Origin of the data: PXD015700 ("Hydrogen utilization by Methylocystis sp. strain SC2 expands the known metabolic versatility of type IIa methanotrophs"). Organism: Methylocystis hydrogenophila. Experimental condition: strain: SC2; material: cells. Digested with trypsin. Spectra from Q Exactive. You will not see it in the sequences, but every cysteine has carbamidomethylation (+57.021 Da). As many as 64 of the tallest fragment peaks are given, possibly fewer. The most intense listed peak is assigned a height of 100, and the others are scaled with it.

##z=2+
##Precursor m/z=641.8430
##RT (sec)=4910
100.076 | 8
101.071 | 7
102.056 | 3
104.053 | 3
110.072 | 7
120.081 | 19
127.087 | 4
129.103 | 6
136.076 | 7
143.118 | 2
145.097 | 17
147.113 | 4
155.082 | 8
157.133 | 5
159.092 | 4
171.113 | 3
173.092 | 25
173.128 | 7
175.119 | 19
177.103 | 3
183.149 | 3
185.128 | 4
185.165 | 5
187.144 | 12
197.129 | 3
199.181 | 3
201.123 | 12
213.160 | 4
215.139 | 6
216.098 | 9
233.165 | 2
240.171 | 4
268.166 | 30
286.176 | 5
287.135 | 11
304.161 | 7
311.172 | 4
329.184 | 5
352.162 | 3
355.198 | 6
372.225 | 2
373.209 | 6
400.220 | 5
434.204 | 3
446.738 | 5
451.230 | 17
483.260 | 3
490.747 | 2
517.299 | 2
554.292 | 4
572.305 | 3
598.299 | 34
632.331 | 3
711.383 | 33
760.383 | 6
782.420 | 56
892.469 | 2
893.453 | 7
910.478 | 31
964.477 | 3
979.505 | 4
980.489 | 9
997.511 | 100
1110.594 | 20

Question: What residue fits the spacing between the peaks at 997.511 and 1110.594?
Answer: Gap 113.083: leucine or isoleucine (L/I), residue mass 113.084.

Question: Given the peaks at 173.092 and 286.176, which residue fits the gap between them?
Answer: Taking the difference yields 113.084, in agreement with leucine or isoleucine (L/I), residue mass 113.084.

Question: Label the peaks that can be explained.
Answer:
101.071  immonium Q
102.056  immonium E
120.081  immonium F
145.097  a2
155.082  b2-H2O
157.133  int AL-CO
173.092  b2
173.128  int IS-CO
175.119  y1
185.128  int AL
187.144  int TI-CO
197.129  int TI-H2O
201.123  int IS
215.139  int TI
216.098  int SQ
268.166  b3-H2O
286.176  b3
287.135  y2-NH3
304.161  y2
311.172  int ISQ-H2O
329.184  int ISQ
355.198  b4-H2O
373.209  b4
400.220  int ISQA
434.204  y3-NH3
446.738  y7-H2O²⁺
451.230  y3
483.260  b5-H2O
490.747  y8-NH3²⁺
554.292  b6-H2O
572.305  b6
598.299  y4
711.383  y5
782.420  y6
892.469  y7-H2O
893.453  y7-NH3
910.478  y7
979.505  y8-H2O
980.489  y8-NH3
997.511  y8
1110.594  y9

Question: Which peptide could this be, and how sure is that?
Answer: ATISQALFFER
Assignment confidence: 99%